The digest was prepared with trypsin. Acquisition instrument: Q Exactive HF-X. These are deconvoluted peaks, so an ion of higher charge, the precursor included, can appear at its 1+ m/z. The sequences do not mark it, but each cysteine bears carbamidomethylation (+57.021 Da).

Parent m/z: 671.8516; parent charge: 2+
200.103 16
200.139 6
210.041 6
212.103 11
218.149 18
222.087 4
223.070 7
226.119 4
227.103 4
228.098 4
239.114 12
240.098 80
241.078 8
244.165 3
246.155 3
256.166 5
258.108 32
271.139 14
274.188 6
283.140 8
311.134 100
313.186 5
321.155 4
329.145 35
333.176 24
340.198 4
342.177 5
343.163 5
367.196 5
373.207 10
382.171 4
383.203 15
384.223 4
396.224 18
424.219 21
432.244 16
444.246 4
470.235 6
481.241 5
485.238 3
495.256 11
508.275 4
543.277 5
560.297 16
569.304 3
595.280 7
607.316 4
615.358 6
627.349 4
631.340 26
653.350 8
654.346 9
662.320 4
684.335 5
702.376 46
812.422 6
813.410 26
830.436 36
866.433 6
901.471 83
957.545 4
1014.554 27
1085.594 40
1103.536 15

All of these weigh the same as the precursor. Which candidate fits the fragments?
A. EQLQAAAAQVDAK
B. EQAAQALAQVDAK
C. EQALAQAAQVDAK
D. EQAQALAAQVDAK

The answer is C.

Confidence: secure
Ions assigned:
- 200.103: int. QA
- 200.139: y2-H2O+
- 218.149: y2+
- 240.098: b2-H2O+
- 241.078: b2-NH3+
- 256.166: int. ALA
- 258.108: b2+
- 271.139: int. AQA
- 311.134: b3-H2O+
- 313.186: int. QAL
- 329.145: b3+
- 333.176: y3+
- 342.177: int. AQAA
- 343.163: int. QVD
- 384.223: int. QALA
- 424.219: b4-H2O+
- 432.244: y4+
- 495.256: b5-H2O+
- 543.277: y5-NH3+
- 560.297: y5+
- 631.340: y6+
- 702.376: y7+
- 812.422: y8-H2O+
- 813.410: y8-NH3+
- 830.436: y8+
- 901.471: y9+
- 1014.554: y10+
- 1085.594: y11+